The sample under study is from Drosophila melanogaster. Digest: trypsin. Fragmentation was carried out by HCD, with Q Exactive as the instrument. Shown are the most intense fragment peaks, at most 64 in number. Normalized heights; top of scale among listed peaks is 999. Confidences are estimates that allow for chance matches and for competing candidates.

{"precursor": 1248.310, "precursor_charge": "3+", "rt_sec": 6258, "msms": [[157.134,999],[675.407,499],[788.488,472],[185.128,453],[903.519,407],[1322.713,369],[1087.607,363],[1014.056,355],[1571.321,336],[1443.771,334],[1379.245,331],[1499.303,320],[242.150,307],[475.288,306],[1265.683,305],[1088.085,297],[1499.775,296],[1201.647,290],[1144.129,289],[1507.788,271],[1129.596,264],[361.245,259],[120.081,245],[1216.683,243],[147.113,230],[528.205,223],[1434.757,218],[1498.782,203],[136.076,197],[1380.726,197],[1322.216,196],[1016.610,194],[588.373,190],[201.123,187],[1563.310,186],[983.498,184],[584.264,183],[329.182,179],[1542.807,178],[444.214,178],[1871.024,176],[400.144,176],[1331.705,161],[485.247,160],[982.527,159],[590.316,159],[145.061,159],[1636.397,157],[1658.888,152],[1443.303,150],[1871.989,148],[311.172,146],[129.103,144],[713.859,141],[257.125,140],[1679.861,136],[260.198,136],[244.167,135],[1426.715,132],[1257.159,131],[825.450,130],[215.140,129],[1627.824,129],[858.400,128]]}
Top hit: AIGSGSEGAQQNLQDLFRPDLTLDEAIDISLNTLK - 99%
Bonds covered: 25 of 34
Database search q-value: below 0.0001
Source protein: Proteasome subunit alpha type-5 (Prosalpha5, Q95083)
Residues: 171-205
Protein's organism: Drosophila melanogaster
Neutral mass: 3741.908 Da
Peaks accounted for: 157.13 (a2+), 675.41 (y6+), 788.49 (y7+), 185.13 (b2+), 903.52 (y8+), 1322.71 (y23++ M+1), 1087.61 (y19++), 1014.06 (y18++), 1571.32 (y28++), 1379.25 (y24++), 242.15 (b3+), 475.29 (y4+), 1265.68 (y22++), 1201.65 (y21++), 1144.13 (y20++), 361.25 (y3+), 120.08 (imm. F), 1216.68 (y11+), 147.11 (y1+), 1434.76 (y25-NH3++), 1498.78 (y26-NH3++), 1322.22 (y23++), 1016.61 (y9+), 588.37 (y5+), 201.12 (IS internal), 584.26 (b7-H2O+), 329.18 (b4+), 1542.81 (y27++), 1871.02 (y17+), 1331.71 (y12+), 145.06 (GS internal), 311.17 (b4-H2O+), 129.10 (y1-H2O+), 257.13 (QQ internal), 260.20 (y2+), 1257.16 (y22-NH3++), 215.14 (LT internal), 858.40 (b10+)